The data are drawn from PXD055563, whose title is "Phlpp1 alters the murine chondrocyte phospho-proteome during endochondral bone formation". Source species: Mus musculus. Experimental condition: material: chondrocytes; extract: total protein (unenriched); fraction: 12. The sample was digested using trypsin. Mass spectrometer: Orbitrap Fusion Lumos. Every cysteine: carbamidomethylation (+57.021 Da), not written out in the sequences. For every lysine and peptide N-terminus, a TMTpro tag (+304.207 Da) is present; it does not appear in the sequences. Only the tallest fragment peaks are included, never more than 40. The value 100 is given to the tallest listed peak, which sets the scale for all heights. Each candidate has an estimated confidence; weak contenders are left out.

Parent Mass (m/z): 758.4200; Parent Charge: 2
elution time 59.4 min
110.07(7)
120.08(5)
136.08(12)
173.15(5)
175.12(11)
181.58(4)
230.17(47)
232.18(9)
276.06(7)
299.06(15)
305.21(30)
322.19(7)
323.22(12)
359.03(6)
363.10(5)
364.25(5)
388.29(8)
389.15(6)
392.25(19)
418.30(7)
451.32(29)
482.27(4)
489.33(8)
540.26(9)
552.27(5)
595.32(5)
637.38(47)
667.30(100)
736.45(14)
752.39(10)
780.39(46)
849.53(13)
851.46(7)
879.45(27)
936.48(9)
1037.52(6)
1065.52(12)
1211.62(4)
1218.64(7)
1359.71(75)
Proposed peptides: {"SCDLVGEK": "99%"}
Modified residues: only the fixed ones
Elemental formula: C52[13C]14H112N12[15N]4O21S
Calculated mass: 1514.8260 Da
Precursor mass error: -0.3 ppm
Bonds covered: 7 of 7
Source protein: Cation-dependent mannose-6-phosphate receptor (M6pr, P24668)
Residues: 32-39
Species: Mus musculus
Residues the ladder does not order: none
Fragment assignments: 276.06 (internal CD), 305.21 (whole tag), 364.25 (a1), 389.15 (internal CDL), 392.25 (b1), 451.32 (y1), 552.27 (b2), 637.38 (y3), 667.30 (b3), 736.45 (y4), 752.39 (a4), 780.39 (b4), 849.53 (y5), 851.46 (a5), 879.45 (b5), 936.48 (b6), 1037.52 (a7), 1065.52 (b7)